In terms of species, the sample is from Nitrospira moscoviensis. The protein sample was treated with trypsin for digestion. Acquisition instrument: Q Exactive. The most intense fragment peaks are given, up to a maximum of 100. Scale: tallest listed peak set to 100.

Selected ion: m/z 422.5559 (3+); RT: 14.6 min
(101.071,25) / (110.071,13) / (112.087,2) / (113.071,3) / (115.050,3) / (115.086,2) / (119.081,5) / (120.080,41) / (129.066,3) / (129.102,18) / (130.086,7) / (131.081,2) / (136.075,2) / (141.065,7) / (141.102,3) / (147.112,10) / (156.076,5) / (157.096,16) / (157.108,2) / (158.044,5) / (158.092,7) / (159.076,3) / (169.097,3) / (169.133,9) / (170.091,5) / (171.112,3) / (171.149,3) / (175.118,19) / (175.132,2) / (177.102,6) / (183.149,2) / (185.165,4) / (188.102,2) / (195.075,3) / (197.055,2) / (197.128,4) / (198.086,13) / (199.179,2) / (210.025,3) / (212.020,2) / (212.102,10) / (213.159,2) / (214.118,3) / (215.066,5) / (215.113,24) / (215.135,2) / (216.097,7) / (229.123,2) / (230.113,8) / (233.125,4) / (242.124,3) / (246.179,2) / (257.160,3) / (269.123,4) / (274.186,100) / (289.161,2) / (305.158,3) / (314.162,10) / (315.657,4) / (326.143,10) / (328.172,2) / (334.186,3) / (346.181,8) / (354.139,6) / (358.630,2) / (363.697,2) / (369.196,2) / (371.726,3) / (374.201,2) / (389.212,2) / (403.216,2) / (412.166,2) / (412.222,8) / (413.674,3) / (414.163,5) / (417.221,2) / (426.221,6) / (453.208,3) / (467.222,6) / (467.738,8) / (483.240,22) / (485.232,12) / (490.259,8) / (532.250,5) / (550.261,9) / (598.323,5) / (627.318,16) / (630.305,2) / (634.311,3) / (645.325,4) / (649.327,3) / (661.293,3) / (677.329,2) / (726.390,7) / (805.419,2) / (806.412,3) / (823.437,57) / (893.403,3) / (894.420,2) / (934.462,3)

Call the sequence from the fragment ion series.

Precursor record: m/z 422.5559 | charge 3+ | neutral mass 1264.646 Da.

y series, C-terminal end first, starting from the mass of water plus a proton (19.018):
y1 175.118: +156.100 = R
y2 274.186: +99.068 = V
y3 389.212: +115.026 = D
y4 490.259: +101.047 = T
y5 627.318: +137.059 = H
y6 726.390: +99.072 = V
y7 823.437: +97.047 = P
MH+ exceeds the last y ion by 442.22, corresponding to a gap, left open

Start at 1.007 (a proton) and follow the b series from the N-terminus:
b? 157.096: +156.089 = a mass that would fit R, or G + V
b? 214.118: +57.022 = G

Across the two ladders, b 214.118 to the complement of y 823.437: 229.11 = a mass that would fit Q + T

What the steps support is (156.089 Da)G(229.11 Da)PVHTDVR; they leave the rest open.

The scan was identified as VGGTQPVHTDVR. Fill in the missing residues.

VG accounts for the 156.089 gap (calc. 156.090).
TQ accounts for the 229.11 gap (calc. 229.106).
The whole peptide comes to 1264.652 Da, against 1264.646 measured.

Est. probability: 99%
Marked peaks: imm(Q) 101.071; imm(H) 110.071; imm(R-NH3) 112.087; internal GG 115.050; a_2 129.102; internal GT-CO 131.081; internal GT-H2O 141.065; b_2 157.096; y_1-H2O 157.108; y_1-NH3 158.092; internal GT 159.076; internal PV-CO 169.133; y_1 175.118; internal PV 197.128; internal GGT-H2O 198.086; internal TQ-H2O 212.102; b_3 214.118; internal GGT 216.097; internal TQ 230.113; y_2-NH3 257.160; y_2 274.186; y_5-H2O(2+) 305.158; y_5(2+) 314.162; internal PVH 334.186; internal HTD 354.139; y_6(2+) 363.697; y_3 389.212; y_7-H2O(2+) 403.216; y_7(2+) 412.222; internal VHTD 453.208; y_8-NH3(2+) 467.738; y_4 490.259; internal PVHTD 550.261; y_5 627.318; internal PVHTDV 649.327; y_6 726.390; y_7-NH3 806.412; y_7 823.437; y_8-NH3 934.462